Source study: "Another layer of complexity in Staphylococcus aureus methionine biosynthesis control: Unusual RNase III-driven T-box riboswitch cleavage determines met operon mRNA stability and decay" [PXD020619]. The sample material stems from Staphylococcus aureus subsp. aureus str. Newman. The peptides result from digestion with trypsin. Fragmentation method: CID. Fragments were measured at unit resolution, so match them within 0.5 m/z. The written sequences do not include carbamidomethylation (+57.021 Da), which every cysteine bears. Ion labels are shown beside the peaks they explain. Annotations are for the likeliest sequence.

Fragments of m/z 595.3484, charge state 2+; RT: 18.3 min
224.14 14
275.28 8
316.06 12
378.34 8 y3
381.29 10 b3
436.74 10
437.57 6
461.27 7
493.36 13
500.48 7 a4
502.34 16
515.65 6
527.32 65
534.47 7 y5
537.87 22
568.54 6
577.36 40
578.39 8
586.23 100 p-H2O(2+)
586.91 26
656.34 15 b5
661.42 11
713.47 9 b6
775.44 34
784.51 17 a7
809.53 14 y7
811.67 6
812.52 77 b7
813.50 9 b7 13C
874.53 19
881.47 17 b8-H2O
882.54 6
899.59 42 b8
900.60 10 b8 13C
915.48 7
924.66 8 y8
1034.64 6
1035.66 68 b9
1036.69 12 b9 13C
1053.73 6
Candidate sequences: {"VR(+10.01)DFQGVSK(+8.01)K(+8.01)": "almost certain, 99%"}
Molecular formula: C33[13C]18H86N8[15N]8O15 | Monoisotopic mass: 1188.6825 Da | Mass error: -0.2 ppm | Backbone bonds with an ion: 7 of 9 | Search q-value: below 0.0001 | From protein: Large ribosomal subunit protein uL5 (rplE, A6QJ80) | Location: 111-120